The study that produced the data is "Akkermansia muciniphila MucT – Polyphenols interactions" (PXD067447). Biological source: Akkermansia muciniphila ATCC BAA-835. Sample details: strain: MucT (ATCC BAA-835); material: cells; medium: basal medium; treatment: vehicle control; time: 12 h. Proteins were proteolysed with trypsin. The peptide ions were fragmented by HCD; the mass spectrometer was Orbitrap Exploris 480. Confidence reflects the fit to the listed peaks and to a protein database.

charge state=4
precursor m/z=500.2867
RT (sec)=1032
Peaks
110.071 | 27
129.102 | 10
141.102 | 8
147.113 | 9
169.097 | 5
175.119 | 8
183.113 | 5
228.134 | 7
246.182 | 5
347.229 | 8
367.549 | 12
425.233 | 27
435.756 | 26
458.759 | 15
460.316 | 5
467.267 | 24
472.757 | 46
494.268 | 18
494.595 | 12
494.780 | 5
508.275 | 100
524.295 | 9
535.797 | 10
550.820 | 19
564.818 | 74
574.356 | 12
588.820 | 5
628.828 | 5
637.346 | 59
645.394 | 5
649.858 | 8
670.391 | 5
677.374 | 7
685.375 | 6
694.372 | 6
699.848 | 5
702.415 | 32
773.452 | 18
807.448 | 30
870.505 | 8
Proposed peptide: TREVLAHHAIPAGANLTVK - 99%
Share of listed intensity explained: 67% | Cleavages seen: 14 of 18 | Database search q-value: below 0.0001 | Protein: DNA-directed RNA polymerase subunit beta' (rpoC, B2UQY1) | Observed mass: 1997.118 Da | Stretches of unproven order: T1-L5
Peak labels: 110.071: imm. H, 129.102: y1-H2O+, 141.102: int(PA-CO), 147.113: y1+, 169.097: int(PA), 228.134: int(NL), 246.182: y2+, 347.229: y3+, 435.756: y9++, 460.316: y4+, 467.267: y14+++, 472.757: b8++, 508.275: b9++, 564.818: b10++, 574.356: y5+, 645.394: y6+, 670.391: b6+, 677.374: b13++, 702.415: y7+, 773.452: y8+, 807.448: b7+, 870.505: y9+